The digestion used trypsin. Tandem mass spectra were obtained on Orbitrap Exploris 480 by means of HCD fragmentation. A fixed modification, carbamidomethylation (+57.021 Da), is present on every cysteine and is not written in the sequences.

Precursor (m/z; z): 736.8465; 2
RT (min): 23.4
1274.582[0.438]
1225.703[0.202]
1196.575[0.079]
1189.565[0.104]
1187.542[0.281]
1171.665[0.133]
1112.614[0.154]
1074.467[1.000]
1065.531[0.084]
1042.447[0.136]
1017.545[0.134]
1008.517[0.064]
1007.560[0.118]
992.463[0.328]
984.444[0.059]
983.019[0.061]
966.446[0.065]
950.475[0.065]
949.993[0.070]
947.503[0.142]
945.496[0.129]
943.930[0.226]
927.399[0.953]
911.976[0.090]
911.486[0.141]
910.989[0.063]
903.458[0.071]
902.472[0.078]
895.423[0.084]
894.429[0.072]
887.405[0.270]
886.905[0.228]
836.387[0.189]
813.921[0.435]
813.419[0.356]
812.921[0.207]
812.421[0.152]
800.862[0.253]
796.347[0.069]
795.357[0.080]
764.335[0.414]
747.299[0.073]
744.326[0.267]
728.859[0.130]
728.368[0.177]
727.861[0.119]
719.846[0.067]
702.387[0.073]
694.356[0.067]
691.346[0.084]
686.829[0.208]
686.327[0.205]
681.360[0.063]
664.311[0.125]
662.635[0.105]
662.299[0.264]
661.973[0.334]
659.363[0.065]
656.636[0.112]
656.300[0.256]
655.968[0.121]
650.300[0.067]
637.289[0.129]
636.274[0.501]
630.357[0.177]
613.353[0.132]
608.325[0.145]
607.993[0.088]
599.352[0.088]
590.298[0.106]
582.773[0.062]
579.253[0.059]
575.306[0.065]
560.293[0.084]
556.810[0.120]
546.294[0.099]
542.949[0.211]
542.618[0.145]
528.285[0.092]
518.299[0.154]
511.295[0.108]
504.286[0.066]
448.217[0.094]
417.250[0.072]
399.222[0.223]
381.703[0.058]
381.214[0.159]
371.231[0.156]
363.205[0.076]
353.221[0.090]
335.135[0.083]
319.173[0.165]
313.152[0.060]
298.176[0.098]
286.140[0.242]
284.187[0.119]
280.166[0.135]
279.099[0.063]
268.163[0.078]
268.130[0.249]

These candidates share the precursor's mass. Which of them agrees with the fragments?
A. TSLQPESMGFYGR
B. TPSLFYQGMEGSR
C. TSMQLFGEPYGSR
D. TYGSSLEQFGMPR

Choose B, TPSLFYQGMEGSR. Count of matched b and y ions: 1 for A, 14 for B, 2 for C and 1 for D.

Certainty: very strong
Fragment assignments: 268.13 = b3-H2O, 280.17 = internal PSL-H2O, 286.14 = b3, 298.18 = internal PSL, 319.17 = y3, 371.23 = a4, 381.21 = b4-H2O, 399.22 = b4, 448.22 = y4, 518.30 = a5, 528.29 = b5-H2O, 546.29 = b5, 579.25 = y5, 636.27 = y6, 686.33 = y12++, 686.83 = y12++ M+1, 691.35 = b6-H2O, 747.30 = y7-NH3, 764.34 = y7, 894.43 = b8, 927.40 = y8, 1074.47 = y9, 1187.54 = y10, 1274.58 = y11